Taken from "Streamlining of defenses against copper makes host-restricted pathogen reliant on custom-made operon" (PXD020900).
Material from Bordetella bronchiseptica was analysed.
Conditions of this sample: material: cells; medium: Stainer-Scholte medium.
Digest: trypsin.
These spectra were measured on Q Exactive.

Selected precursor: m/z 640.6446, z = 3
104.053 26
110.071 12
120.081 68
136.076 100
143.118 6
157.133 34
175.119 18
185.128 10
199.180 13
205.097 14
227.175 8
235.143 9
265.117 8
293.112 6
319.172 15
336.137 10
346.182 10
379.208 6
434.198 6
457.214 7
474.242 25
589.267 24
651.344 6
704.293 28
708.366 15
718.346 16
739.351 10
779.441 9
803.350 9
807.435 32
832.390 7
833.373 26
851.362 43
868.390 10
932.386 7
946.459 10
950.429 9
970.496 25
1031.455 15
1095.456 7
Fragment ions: 175.119 -> y_1 +R, 346.182 -> y_3 +GN, 474.242 -> y_4 +Q, 589.267 -> y_5 +D, 704.293 -> y_6 +D, 851.362 -> y_7 +F, 950.429 -> y_8 +V, 227.175 -> b_2 +II, 651.344 -> b_6, 708.366 -> b_7 +G, 807.435 -> b_8 +V, 970.496 -> b_9 +Y, 457.214 -> y_4-NH3, 199.180 -> a_2, 779.441 -> a_8, 110.071 -> H immonium, 120.081 -> F immonium, 136.076 -> Y immonium
Assignment: IITHGEGVYVFDDQGNR
P(correct): 0.99
Other candidates: none in contention
PTMs: none; Error: -2.8 ppm; Bond coverage: 11 of 16; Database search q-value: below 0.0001; Protein: Aminotransferase, class III (L490_1664, A0ABR4RCC0); Measured neutral mass: 1918.912 Da; Residues the ladder does not order: T3-E6, G15-N16